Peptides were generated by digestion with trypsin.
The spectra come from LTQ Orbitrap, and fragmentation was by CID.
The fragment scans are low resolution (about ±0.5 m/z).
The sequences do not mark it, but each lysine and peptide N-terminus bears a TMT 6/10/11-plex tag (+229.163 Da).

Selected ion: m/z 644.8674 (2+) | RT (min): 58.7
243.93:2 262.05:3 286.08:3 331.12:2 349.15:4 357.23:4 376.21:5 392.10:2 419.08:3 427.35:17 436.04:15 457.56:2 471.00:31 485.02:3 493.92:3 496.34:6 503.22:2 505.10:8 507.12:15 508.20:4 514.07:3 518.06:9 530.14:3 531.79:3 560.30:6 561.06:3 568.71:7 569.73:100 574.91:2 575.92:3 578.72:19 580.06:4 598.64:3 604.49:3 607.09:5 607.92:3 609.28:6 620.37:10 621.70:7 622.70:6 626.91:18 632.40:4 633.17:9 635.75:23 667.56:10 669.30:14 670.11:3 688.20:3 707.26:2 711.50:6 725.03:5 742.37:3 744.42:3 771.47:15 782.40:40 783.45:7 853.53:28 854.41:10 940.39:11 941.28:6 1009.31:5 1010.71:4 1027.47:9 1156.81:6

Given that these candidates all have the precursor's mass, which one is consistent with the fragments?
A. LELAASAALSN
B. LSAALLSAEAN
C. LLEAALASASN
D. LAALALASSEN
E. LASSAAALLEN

D fits best. b and y ions matched in the spectrum: 2 for A, 2 for B, 2 for C, 13 for D and 3 for E.

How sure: 99%
Peak annotations: {"y2-H2O": 243.93, "y2": 262.05, "y3": 349.15, "y4-NH3": 419.08, "y4": 436.04, "y5": 507.12, "y5 M+1": 508.20, "y6": 620.37, "precursor-H2O++": 635.75, "b5": 669.30, "b5 M+1": 670.11, "b6": 782.40, "b6 M+1": 783.45, "b7": 853.53, "b7 M+1": 854.41, "b8": 940.39, "b8 M+1": 941.28, "b9": 1027.47}